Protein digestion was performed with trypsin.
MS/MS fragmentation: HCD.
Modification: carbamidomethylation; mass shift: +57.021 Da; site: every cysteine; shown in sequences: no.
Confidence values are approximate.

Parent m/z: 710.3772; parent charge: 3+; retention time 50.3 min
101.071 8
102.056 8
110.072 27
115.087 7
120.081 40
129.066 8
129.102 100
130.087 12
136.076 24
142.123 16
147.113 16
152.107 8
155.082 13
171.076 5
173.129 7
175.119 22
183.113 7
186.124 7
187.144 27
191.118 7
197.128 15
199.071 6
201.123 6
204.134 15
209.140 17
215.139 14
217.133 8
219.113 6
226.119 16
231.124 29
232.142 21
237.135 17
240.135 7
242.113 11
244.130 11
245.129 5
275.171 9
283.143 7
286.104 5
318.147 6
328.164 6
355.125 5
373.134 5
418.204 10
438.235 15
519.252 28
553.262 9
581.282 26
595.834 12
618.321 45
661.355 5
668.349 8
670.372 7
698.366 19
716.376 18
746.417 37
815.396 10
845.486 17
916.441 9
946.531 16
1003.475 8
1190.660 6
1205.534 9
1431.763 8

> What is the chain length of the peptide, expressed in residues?
Its length is 20 residues.

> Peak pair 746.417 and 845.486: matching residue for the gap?
The difference is 99.069, which corresponds to valine (V), residue mass 99.068.

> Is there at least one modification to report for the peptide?
No reportable modification.

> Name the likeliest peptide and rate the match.
1. FADKHVPGSPFTVKVTGEGR - 99%

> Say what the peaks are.
102.056 (imm(E)); 110.072 (imm(H)); 120.081 (imm(F)); 175.119 (y1); 191.118 (a2); 219.113 (b2); 232.142 (y2); 242.113 (int. PGS); 418.204 (y4); 519.252 (y5); 581.282 (b5-H2O); 595.834 (y11++); 618.321 (y6); 661.355 (y19+++); 670.372 (a6); 698.366 (b6); 716.376 (y14++); 746.417 (y7); 845.486 (y8); 946.531 (y9); 1190.660 (y11); 1431.763 (y14)